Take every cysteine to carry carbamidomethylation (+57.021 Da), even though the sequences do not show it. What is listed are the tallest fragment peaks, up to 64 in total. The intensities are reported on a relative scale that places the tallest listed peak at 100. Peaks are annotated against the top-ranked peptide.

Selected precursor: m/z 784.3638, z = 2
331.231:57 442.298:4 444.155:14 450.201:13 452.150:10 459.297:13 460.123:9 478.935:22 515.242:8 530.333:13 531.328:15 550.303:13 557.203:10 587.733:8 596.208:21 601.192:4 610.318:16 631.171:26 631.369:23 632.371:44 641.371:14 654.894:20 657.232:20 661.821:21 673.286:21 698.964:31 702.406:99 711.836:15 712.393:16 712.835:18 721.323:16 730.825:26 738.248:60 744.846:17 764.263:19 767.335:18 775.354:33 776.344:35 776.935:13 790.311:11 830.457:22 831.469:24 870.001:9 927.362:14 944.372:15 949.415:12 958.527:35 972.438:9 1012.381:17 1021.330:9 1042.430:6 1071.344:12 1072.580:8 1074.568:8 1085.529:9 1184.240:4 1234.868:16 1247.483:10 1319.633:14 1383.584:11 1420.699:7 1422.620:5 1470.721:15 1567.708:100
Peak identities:
  331.23 y3
  459.30 y4
  530.33 y5
  631.37 y6
  702.41 y7
  738.25 b6
  775.35 precursor-H2O++
  830.46 y8
  958.53 y9
  1072.58 y10
  1319.63 y12
  1420.70 y13
  1567.71 precursor
Peptide call: M[+15.9949]TSCNQQATAQALK (secure)
PTMs: oxidation on M1
Molecular formula: C61H106N20O24S2
Theoretical neutral mass: 1566.7130 Da
Cleavages seen: 10 of 13
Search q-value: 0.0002
From protein: Phosphate starvation-inducible protein PsiF (psiF, P0AFM4)
Protein positions: 33-46
Organism: Escherichia coli
Precursor neutral mass: 1566.713 Da

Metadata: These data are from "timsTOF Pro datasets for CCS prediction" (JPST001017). Species: Escherichia coli. Recorded for this sample: run type: fraction series; extract: tryptic digest, SCX StageTip fractionation; fraction: SCX fraction 2. The digest was prepared with trypsin. Spectrometer: timsTOF Pro.